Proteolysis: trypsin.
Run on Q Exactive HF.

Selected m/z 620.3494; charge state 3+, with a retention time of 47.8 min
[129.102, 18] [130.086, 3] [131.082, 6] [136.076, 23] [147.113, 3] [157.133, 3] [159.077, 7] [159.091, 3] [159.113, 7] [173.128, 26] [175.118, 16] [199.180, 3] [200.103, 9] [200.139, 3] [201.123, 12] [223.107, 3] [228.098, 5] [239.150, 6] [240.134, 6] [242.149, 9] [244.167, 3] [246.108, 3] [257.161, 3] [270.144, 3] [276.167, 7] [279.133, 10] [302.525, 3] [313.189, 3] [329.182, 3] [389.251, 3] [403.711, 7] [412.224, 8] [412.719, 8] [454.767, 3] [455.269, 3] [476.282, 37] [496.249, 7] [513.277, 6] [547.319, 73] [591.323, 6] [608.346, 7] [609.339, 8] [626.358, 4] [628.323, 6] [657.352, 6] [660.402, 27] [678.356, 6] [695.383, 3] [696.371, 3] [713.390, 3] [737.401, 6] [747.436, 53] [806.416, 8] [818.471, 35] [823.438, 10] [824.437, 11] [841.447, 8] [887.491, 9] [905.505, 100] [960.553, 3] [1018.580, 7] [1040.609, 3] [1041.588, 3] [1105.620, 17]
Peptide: QKQQLQSISASLASLTR, 99%
PTMs: none; Chemical formula: C78H139N25O27; Precursor mass error: -0.5 ppm; Backbone bonds with an ion: 14 of 16; Observed mass: 1858.026 Da
Fragment annotation: int(SA-CO) = 131.082, int(SA) = 159.077, int(SI-CO) = 173.128, y1 = 175.118, int(SI) = 201.123, int(SAS-H2O) = 228.098, b2-H2O = 239.150, b2-NH3 = 240.134, int(QL) = 242.149, int(SAS) = 246.108, b2 = 257.161, y2 = 276.167, int(LQS) = 329.182, y3 = 389.251, b7-H2O++ = 412.224, b7-NH3++ = 412.719, y4 = 476.282, b4-NH3 = 496.249, b4 = 513.277, y5 = 547.319, b11-H2O++ = 591.323, b5-H2O = 608.346, b5-NH3 = 609.339, b5 = 626.358, y6 = 660.402, y7 = 747.436, y8 = 818.471, b7-H2O = 823.438, b7 = 841.447, y9-H2O = 887.491, y9 = 905.505, y10 = 1018.580, y11 = 1105.620